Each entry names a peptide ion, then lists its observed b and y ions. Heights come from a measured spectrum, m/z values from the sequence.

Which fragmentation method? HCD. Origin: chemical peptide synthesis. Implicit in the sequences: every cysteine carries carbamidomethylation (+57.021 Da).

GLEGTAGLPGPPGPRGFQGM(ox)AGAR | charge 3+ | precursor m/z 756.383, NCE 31
171.1128 15 b2
175.1190 6 y1
300.1554 3 b3
357.1768 3 b4
374.2146 1 y4
458.2245 2 b5
529.2617 2 b6
586.2831 2 b7
659.3277 2 y13++
707.8541 6 y14++
736.3648 7 y15++
784.8912 100 y16++
841.4332 7 y17++
869.9439 34 y18++
873.9497 26 b19++
905.4625 20 y19++
955.9863 5 y20++
984.4971 12 y21++
1049.0183 5 y22++

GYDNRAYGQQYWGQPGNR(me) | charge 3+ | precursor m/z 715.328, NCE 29
189.1346 5 y1
221.0921 5 b2
229.1295 9 y4++
360.1990 2 y3
414.7092 6 y7++
457.2518 90 y4
496.2408 1 y8++
513.2254 9 b9++
577.2547 15 b10++
585.3104 11 y5
606.2631 6 b5
642.3318 100 y6
658.7864 15 b11++
677.3002 8 b6
751.8260 9 b12++
780.3367 6 b13++
828.4111 65 y7
840.3635 20 b7
897.3849 6 b8
962.4459 5 y16++
991.4744 27 y8
1025.4435 20 b9
1119.5330 4 y9
1153.5021 25 b10
1316.5654 23 b11

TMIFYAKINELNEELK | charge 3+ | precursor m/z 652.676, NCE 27
147.1128 15 y1
233.0954 75 b2
260.1969 11 y2
346.1795 18 b3
493.2479 4 b4
518.2820 2 y4
615.3405 12 y10++
632.3250 9 y5
650.8590 21 y11++
732.3907 60 y12++
745.4091 8 y6
805.9249 100 y13++
862.4669 99 y14++
874.4517 6 y7
927.9871 6 y15++
988.4946 18 y8
1101.5786 14 y9
1229.6736 3 y10
1300.7107 6 y11
1463.7740 2 y12

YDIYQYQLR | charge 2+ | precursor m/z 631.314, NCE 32
175.1190 10 y1
279.0975 49 b2
288.2030 6 y2
392.1816 13 b3
416.2616 9 y3
435.7271 2 y6++
579.3250 39 y4
707.3835 59 y5
870.4468 100 y6
983.5309 35 y7
1098.5579 24 y8

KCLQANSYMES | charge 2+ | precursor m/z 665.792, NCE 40
106.0499 100 y1
235.0925 19 y2
289.1329 19 b2
366.1329 22 y3
401.6974 42 b7++
530.2755 14 b4
601.3126 28 b5
715.3556 25 b6
802.3876 53 b7
965.4509 31 b8

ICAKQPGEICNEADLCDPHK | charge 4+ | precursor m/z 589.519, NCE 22
147.1128 2 y1
274.1220 22 b2
378.1971 2 b7++
381.2245 6 y3
385.1867 12 y6++
442.7184 18 b8++
453.5203 6 y11+++
473.2541 3 b4
478.2187 9 y8++
491.2150 14 y12+++
496.2514 3 y4
499.2604 13 b9++
542.7401 2 y9++
579.2758 9 b10++
585.5873 14 y15+++
599.7615 7 y10++
601.3126 7 b5
636.2972 10 b11++
656.2820 21 y5
670.9718 9 y17+++
679.7768 29 y11++
694.6508 100 y18+++
700.8185 20 b12++
736.3188 23 y12++
736.9872 2 b19+++
747.9944 93 y19+++
769.3661 10 y6
793.8505 21 b14++
800.8401 8 y13++
877.8773 18 y15++
884.3931 36 y7
941.9066 3 y16++
955.4302 13 y8
987.9213 2 b17++
997.5135 3 b9

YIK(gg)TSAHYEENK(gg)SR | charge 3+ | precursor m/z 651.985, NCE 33
262.1510 4 y2
277.1547 11 b2
504.2889 4 y3
519.2925 10 b3
588.7733 15 y8++
618.3318 8 y4
624.2918 10 y9++
667.8078 13 y10++
718.3317 48 y11++
747.3744 16 y5
839.4006 100 y12++
876.4170 27 y6
895.9426 12 y13++
1039.4803 36 y7
1176.5392 10 y8
1334.6084 6 y10

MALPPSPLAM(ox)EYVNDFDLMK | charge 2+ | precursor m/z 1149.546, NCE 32
147.1128 7 y1
203.0849 21 b2
278.1533 7 y2
316.1689 8 b3
391.2374 5 y3
413.2217 4 b4
506.2643 2 y4
597.3065 5 b6
653.3327 5 y5
694.3593 6 b7
768.3597 1 y6
851.3968 5 y14++
882.4026 5 y7
894.9128 1 y15++
943.4391 4 y16++
981.4710 3 y8
991.9655 100 y17++
1048.5076 1 y18++
1144.5343 3 y9
1273.5769 3 y10
1420.6123 4 y11
1491.6494 2 y12
1701.7863 7 y14
1788.8182 2 y15
1885.8711 4 y16
1982.9238 3 y17

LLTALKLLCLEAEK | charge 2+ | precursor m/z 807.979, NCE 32
147.1128 33 y1
227.1754 60 b2
276.1554 20 y2
328.2231 36 b3
347.1925 45 y3
399.2602 56 b4
476.2351 22 y4
512.3442 23 b5
513.8226 3 b9++
552.3101 19 y9++
589.3192 14 y5
608.8521 15 y10++
634.8860 4 b11++
640.4392 16 b6
644.3707 16 y11++
694.8945 74 y12++
749.3498 47 y6
751.4365 24 y13++
753.5233 30 b7
862.4339 68 y7
866.6074 19 b8
975.5179 100 y8
1026.6379 10 b9
1103.6129 88 y9
1139.7220 6 b10
1216.6970 41 y10
1268.7646 9 b11
1287.7341 25 y11
1339.8018 5 b12
1388.7817 39 y12
1468.8444 4 b13

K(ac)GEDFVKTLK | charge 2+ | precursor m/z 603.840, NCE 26
147.1128 87 y1
228.1343 72 b2
260.1969 34 y2
357.1768 64 b3
361.2445 68 y3
472.2038 57 b4
474.2453 20 b8++
489.3395 63 y4
490.2766 7 y8++
518.7873 15 y9++
530.7873 13 b9++
588.4079 38 y5
619.2722 21 b5
718.3406 41 b6
735.4763 61 y6
846.4356 20 b7
850.5033 72 y7
947.4833 33 b8
979.5459 65 y8
1036.5674 100 y9
1060.5674 68 b9

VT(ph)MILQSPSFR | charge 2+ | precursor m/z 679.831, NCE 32
175.1190 5 y1
281.0897 5 b2
409.2194 3 y3
412.1302 5 b3
417.7271 2 y7++
506.2722 25 y4
525.2142 5 b4
593.3042 54 y5
721.3628 67 y6
834.4468 100 y7
947.5309 34 y8
1078.5714 19 y9

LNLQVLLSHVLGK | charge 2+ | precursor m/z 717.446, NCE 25
147.1128 5 y1
204.1343 41 y2
228.1343 70 b2
317.2183 27 y3
341.2183 40 b3
416.2867 10 y4
469.2769 31 b4
509.8058 1 b9++
547.3400 11 y10++
553.3456 22 y5
559.3400 3 b10++
568.3453 35 b5
603.8821 86 y11++
615.8821 2 b11++
640.3777 55 y6
644.3928 2 b12++
660.9036 31 y12++
681.4294 21 b6
753.4617 57 y7
794.5134 12 b7
866.5458 100 y8
881.5455 5 b8
965.6143 69 y9
1018.6044 5 b9
1093.6729 43 y10
1117.6729 20 b10
1206.7568 19 y11
1230.7568 31 b11
1287.7783 6 b12

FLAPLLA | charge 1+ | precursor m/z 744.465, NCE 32
203.1390 29 y2
261.1598 41 b2
316.2231 11 y3
332.1969 15 b3
413.2758 100 y4
429.2496 15 b4
484.3130 16 y5
542.3337 17 b5
655.4178 10 b6